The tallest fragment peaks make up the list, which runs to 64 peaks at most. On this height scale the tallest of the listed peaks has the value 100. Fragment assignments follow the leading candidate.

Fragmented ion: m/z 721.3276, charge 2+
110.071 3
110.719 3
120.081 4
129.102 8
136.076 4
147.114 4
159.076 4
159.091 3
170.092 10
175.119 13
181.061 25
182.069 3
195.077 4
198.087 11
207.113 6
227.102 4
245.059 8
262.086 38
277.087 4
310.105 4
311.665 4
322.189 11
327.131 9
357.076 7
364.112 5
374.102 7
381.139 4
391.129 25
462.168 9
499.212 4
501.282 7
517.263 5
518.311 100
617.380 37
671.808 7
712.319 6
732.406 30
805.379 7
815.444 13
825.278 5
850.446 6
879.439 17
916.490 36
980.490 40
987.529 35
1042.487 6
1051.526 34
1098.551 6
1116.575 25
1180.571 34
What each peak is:
mz,ion
120.08,immonium F
175.12,y1
198.09,b2-64
245.06,b2-17
262.09,b2
277.09,internal M[Oxidation]E
322.19,y2
327.13,b3-64
374.10,b3-17
391.13,b3
462.17,b4
501.28,y4-17
517.26,y9-18^2
518.31,y4
617.38,y5
712.32,p-18^2
732.41,y6
815.44,y7-64
825.28,b7
879.44,y7
916.49,y8-64
980.49,y8
987.53,y9-64
1051.53,y9
1116.58,y10-64
1180.57,y10
Assignment: NM[Oxidation]EATM[Oxidation]DVPVFR [high]
Mods: oxidation on M2 and oxidation on M6
Elemental formula: C60H96N16O21S2
Monoisotopic mass: 1440.6377 Da
Precursor mass error: +2.0 ppm
Intensity explained: 80%
Backbone bonds with an ion: 9 of 11
Protein: Dihydrolipoamide acetyltransferase component of pyruvate dehydrogenase complex (PDHE2, S8GMY7)
Order taken from the database: N1-M2, P9-V10

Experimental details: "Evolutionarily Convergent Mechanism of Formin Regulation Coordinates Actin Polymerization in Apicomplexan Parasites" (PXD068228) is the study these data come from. organism=Toxoplasma gondii ME49. The sample: strain: ME49; extract: in-gel tryptic digest. Proteins were digested with trypsin. What were the spectra measured on? Orbitrap Eclipse.